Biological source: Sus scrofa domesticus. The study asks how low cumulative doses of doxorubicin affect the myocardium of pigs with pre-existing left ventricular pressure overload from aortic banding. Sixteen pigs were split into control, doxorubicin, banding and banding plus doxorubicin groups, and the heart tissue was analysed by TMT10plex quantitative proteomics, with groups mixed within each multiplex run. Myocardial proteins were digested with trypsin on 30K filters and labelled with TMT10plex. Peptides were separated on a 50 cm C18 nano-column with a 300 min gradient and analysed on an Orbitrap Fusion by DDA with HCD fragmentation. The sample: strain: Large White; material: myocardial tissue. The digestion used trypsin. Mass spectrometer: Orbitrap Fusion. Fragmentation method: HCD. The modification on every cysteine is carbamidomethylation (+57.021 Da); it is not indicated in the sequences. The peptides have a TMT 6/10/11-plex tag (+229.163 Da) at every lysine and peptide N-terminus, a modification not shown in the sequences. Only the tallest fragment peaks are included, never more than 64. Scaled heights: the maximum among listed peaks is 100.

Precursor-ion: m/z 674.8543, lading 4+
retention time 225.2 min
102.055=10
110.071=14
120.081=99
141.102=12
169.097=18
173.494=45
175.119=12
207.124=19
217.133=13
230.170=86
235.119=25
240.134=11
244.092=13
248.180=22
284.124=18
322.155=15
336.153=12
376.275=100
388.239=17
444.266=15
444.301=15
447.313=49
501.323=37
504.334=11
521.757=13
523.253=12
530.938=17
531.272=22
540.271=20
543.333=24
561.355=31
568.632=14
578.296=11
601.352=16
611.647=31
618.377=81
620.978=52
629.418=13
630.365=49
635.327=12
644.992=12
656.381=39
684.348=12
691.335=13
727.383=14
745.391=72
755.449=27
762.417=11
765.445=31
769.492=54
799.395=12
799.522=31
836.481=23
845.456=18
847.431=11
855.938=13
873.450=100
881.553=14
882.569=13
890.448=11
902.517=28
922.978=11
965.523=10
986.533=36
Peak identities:
y1 376.28
y2 447.31
y3 561.36
y4 618.38
y5 765.45
y6 836.48
y13(2+) 799.40
y14(2+) 855.94
b2 388.24
b3 501.32
b4 630.37
b5 745.39
b6 873.45
b7 986.53
y4-NH3 601.35
y11-NH3(2+) 691.34
y14-NH3(2+) 847.43
b5-H2O 727.38
a6 845.46
int(PA-CO) 141.10
int(PA) 169.10
int(DQ) 244.09
immonium E 102.06
immonium F 120.08
whole tag 230.17
Peptide call: GTLEDQIIQANPALEAFGNAK, carrying a calcium ion in place of two protons (+37.947 Da) at an undetermined site (0.90)
Precursor neutral mass: 2695.388 Da